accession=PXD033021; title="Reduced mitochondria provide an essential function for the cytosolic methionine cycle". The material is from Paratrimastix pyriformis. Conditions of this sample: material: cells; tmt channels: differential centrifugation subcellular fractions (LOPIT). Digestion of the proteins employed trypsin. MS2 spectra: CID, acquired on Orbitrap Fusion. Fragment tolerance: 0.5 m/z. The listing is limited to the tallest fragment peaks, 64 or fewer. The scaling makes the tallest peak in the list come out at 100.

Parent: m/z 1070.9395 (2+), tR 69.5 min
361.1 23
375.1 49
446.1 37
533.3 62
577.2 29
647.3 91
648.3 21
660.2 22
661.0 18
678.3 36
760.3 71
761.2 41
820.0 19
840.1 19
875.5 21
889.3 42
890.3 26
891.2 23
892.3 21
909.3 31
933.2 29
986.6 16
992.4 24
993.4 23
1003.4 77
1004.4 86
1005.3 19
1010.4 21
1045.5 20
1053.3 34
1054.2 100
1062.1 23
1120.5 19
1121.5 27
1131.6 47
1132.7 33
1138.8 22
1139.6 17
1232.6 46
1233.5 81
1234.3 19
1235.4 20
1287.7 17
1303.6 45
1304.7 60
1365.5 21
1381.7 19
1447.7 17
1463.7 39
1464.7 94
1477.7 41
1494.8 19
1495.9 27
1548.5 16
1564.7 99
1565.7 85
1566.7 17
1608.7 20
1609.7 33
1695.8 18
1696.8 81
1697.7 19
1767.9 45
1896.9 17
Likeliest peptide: C[+57.0215]DVAMTC[+57.0215]ATQNELNGDDAR (confidence 99%)
Modifications: carbamidomethylation on C1 and carbamidomethylation on C7 | Chemical formula: C81H133N27O35S3 | Calculated mass: 2139.8620 Da | Error: +1.2 ppm | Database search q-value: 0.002 | Order not shown by the fragments: C1-V3, G15-D16, D17-R19
Marked peaks:
m/z 1564.7: y14
m/z 647.3: y6
m/z 1565.7: y14 13C
m/z 1003.4: y9
m/z 760.3: y7
m/z 533.3: y5
m/z 375.1: b3
m/z 1131.6: y10
m/z 1232.6: y11
m/z 1303.6: y12
m/z 889.3: y8
m/z 761.2: y7 13C
m/z 1463.7: y13
m/z 446.1: b4
m/z 678.3: b6
m/z 1132.7: y10 13C
m/z 909.3: b8
m/z 577.2: b5
m/z 1121.5: b10-NH3
m/z 890.3: y8 13C
m/z 992.4: b9-H2O
m/z 361.1: y3
m/z 1062.1: precursor-H2O++
m/z 660.2: b6-H2O
m/z 648.3: y6 13C
m/z 1010.4: b9
m/z 1235.4: b11-NH3
m/z 1608.7: b14
m/z 1120.5: b10-H2O
m/z 1695.8: y15